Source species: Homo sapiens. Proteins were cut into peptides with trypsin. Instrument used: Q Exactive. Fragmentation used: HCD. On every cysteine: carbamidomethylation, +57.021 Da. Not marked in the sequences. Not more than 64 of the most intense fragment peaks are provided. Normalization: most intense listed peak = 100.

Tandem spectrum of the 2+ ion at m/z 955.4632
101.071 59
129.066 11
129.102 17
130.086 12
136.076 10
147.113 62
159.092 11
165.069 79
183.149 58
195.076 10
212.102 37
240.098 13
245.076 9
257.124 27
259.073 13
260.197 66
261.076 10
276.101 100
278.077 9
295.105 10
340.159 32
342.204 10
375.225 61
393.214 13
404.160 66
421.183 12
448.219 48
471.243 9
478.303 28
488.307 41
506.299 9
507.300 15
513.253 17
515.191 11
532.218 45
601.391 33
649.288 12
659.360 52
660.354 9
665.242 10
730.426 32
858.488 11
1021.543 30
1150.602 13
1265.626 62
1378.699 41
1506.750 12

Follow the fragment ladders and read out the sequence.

The precursor has m/z 955.4632 and charge 2+, which gives a neutral mass of 1908.912 Da.

y series (read from the C-terminus; start 19.018, water plus a proton):
y1 147.113: +128.095 = K
y2 260.197: +113.084 = L/I
y3 375.225: +115.028 = D
y4 488.307: +113.082 = L/I
y5 601.391: +113.084 = L/I
y6 730.426: +129.035 = E
y7 858.488: +128.062 = Q
y8 1021.543: +163.055 = Y
y9 1150.602: +129.059 = E
y10 1265.626: +115.024 = D
y11 1378.699: +113.073 = L/I
y12 1506.750: +128.051 = Q
Spacing between the final y ion and MH+: 403.17 = a stretch of undetermined residues

b fragments, read from the N-terminus, starting with one proton (1.007):
b2 276.101: +275.094 = possibly M(+15.99) + Q (order not shown)
b3 404.160: +128.059 = Q
b4 532.218: +128.058 = Q

These steps get as far as <gap 275.094>QQLDEYQELLDLK, leaving the gaps open. L stands for leucine or isoleucine, which have the same mass.

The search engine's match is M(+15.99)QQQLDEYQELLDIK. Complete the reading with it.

M(+15.99)Q accounts for the 275.094 gap (calc. 275.094).
Whole peptide: calculated 1908.914 Da, measured 1908.912.

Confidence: very high
Fragment matches: 101.071 [Q immonium]; 129.102 [y1-18]; 130.086 [y1-17]; 136.076 [Y immonium]; 147.113 [y1]; 212.102 [b2-64]; 245.076 [internal DE]; 257.124 [internal QQ]; 259.073 [b2-17]; 260.197 [y2]; 276.101 [b2]; 340.159 [b3-64]; 342.204 [internal LLD]; 375.225 [y3]; 404.160 [b3]; 471.243 [internal ELLD]; 488.307 [y4]; 515.191 [b4-17]; 532.218 [b4]; 601.391 [y5]; 730.426 [y6]; 858.488 [y7]; 1021.543 [y8]; 1150.602 [y9]; 1265.626 [y10]; 1378.699 [y11]; 1506.750 [y12]